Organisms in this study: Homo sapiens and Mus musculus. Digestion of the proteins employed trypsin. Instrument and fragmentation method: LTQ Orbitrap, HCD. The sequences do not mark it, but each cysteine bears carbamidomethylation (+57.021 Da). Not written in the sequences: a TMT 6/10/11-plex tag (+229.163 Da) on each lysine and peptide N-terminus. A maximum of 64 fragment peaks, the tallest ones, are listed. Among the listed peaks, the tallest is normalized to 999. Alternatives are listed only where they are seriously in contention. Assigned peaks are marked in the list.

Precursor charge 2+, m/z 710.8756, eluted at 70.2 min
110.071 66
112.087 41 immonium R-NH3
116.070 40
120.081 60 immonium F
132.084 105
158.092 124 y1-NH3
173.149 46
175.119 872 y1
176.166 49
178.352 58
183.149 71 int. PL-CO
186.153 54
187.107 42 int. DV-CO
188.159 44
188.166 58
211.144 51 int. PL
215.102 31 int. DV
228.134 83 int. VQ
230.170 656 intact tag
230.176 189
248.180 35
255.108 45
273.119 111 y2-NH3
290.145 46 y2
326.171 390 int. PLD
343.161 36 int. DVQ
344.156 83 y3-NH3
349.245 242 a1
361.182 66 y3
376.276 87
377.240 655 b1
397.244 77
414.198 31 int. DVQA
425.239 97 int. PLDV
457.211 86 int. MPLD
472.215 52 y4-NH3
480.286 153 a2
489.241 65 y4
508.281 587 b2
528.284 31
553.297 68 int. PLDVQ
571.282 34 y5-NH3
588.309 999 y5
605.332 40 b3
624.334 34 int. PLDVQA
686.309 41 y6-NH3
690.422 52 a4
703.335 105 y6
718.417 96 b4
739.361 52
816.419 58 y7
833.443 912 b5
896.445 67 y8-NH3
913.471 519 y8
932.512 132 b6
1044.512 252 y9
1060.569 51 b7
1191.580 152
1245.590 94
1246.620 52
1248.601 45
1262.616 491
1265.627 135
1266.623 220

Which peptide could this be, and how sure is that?
FMPLDVQADR
Probability: 99%

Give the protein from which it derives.
Fibronectin (FN1, P02751, Homo sapiens), residues 2463 to 2472 (not unique: other genes encoding it, 1).

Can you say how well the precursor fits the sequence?
Theoretical m/z = 710.8764, thus error = -1.2 ppm.

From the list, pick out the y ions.
y1, y2, y3, y4, y5, y6, y7, y8 and y9.